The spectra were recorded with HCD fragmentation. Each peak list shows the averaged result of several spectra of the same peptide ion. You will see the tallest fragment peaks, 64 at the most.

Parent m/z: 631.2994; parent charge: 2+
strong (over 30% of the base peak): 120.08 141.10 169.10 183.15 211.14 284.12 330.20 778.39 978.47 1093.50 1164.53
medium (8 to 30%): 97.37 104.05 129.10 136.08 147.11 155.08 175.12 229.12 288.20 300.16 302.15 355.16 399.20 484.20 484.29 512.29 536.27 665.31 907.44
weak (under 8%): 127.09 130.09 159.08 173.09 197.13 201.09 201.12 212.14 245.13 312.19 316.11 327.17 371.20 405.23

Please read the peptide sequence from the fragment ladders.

Neutral mass 1260.584 Da (precursor m/z 631.2994, 2+).

y series, reading in from the C-terminus, initial value water plus a proton (19.018):
y1 175.12: +156.10 = R
y3 405.23: +230.11 = a gap (could be E + T, or M + V, in either order)
y4 536.27: +131.04 = M
y5 665.31: +129.04 = E
y6 778.39: +113.08 = L/I
y7 907.44: +129.05 = E
y8 978.47: +71.03 = A
y9 1093.50: +115.03 = D
y10 1164.53: +71.03 = A
Final y -> MH+: 97.06 = P

From the N-terminus, the b series, with one proton (1.007) as its origin:
b2 169.10: +168.09 = a gap (could be A + P, in either order)
b3 284.12: +115.02 = D
b4 355.16: +71.04 = A
b5 484.20: +129.04 = E

Combined: PADAELEM[230.11]R. These steps give only the mass of each gap. Mass does not tell L from I, so L stands for either.

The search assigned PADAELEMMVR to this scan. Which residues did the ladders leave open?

Gap 230.11 -> MV (230.109)
Whole peptide: calculated 1260.584 Da, measured 1260.584.

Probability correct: 99%
Ions assigned: 141.10 a2, 1093.50 y9, 284.12 b3, 1164.53 y10, 169.10 b2, 778.39 y6, 978.47 y8, 175.12 y1, 907.44 y7, 665.31 y5, 536.27 y4, 355.16 b4, 104.05 Imm-M, 484.20 b5, 327.17 a4, 405.23 y3, 316.11 internal DAE, 201.09 internal AE, 173.09 internal AE-CO